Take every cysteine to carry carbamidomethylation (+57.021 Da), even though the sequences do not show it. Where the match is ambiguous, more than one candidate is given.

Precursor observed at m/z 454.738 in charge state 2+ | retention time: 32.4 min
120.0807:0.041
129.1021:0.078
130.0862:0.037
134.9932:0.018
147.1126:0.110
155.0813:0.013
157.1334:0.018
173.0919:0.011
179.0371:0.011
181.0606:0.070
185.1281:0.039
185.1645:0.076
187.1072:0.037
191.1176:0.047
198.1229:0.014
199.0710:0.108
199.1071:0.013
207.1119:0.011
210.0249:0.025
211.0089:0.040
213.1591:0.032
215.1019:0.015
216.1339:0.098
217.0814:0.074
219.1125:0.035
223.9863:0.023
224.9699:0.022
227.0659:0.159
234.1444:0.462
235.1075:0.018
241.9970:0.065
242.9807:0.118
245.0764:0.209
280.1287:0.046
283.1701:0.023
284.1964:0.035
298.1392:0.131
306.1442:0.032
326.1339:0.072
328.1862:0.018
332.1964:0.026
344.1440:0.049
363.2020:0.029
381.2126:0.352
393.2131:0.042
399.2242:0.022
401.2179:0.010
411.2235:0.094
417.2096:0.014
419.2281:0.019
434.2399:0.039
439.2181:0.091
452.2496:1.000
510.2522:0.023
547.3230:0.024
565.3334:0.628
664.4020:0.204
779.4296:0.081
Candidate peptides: {"EDVIAFSK": "99%"}
Modified residues: none
Chemical formula: C41H65N9O14
Share of listed intensity explained: 83%
Cleavages seen: 7 of 7
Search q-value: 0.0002
Residues whose order the peaks leave open: none
Fragment annotation: [(452.2496, "y4"), (565.3334, "y5"), (234.1444, "y2"), (381.2126, "y3"), (245.0764, "b2"), (664.4020, "y6"), (227.0659, "b2-H2O"), (147.1126, "y1"), (216.1339, "y2-H2O"), (439.2181, "b4-H2O"), (779.4296, "y7"), (129.1021, "y1-H2O"), (185.1645, "int(VI-CO)"), (217.0814, "a2"), (326.1339, "b3-H2O"), (344.1440, "b3"), (191.1176, "int(AF-CO)"), (120.0807, "immonium F"), (434.2399, "y4-H2O"), (185.1281, "int(IA)"), (130.0862, "y1-NH3"), (187.1072, "int(DV-CO)"), (219.1125, "int(AF)"), (284.1964, "int(VIA)"), (213.1591, "int(VI)"), (306.1442, "int(AFS)"), (363.2020, "y3-H2O"), (332.1964, "int(IAF)"), (547.3230, "y5-H2O"), (510.2522, "b5-H2O"), (283.1701, "y5²⁺"), (399.2242, "int(DVIA)"), (419.2281, "int(IAFS)"), (328.1862, "int(DVI)"), (157.1334, "int(IA-CO)"), (235.1075, "int(FS)"), (215.1019, "int(DV)"), (207.1119, "int(FS-CO)")]

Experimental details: Cleaved with trypsin. Instrument = LTQ Orbitrap Elite; fragmentation = HCD.